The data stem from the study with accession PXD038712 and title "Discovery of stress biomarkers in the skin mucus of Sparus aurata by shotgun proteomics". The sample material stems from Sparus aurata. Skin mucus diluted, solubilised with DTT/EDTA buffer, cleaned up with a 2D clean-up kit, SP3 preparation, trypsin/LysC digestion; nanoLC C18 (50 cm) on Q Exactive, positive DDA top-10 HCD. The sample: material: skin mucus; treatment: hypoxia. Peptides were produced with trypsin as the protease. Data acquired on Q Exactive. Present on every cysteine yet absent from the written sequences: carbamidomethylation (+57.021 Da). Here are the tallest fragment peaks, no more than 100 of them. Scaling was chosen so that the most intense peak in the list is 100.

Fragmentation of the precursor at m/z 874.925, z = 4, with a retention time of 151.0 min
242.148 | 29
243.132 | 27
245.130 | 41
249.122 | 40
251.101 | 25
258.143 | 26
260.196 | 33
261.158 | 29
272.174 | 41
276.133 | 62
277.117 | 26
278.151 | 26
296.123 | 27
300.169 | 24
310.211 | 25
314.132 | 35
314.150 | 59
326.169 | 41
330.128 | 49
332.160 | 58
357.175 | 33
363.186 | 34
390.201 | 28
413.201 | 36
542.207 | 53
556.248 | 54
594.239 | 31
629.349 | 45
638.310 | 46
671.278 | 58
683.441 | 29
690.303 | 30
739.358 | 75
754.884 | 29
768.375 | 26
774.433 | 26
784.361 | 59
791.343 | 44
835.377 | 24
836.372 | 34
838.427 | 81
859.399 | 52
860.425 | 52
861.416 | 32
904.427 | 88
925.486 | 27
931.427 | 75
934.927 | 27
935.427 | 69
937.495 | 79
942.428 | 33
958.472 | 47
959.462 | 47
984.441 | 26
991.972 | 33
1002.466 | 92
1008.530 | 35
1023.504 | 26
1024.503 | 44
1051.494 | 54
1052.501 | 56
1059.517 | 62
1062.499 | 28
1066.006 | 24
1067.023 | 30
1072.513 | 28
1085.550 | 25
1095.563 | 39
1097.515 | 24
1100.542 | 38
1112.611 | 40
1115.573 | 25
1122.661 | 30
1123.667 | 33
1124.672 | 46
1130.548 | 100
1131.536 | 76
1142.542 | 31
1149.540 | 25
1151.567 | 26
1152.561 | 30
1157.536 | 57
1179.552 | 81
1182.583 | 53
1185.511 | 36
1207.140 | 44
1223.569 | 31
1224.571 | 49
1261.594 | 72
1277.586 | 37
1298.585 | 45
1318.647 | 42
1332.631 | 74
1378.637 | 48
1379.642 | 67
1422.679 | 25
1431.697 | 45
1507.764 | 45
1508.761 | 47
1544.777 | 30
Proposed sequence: DLQADGSHPTYIPEEADILVAMATVDDFVAHR
Match confidence: 90%
Chemical formula: C153H234N40O52S
Calculated monoisotopic mass: 3495.6616 Da
Intensity explained: 15%
Backbone bonds with an ion: 12 of 31
Protein: Caspase-8-like (LOC115573378, A0A671WWF6)
Observed mass: 3495.671 Da
Order not fixed by the main ion series: D1-Q3, A4-Y11, P13-I18, F28-R32
Explained peaks:
y(10): 1130.548
y(12): 1332.631
y(11): 1261.594
y(9): 1059.517
y(7): 859.399
y(8): 958.472
y(13): 1431.697
y(5): 629.349
b(12): 1298.585
b(11): 1185.511
b(3): 357.175
y(14): 1544.777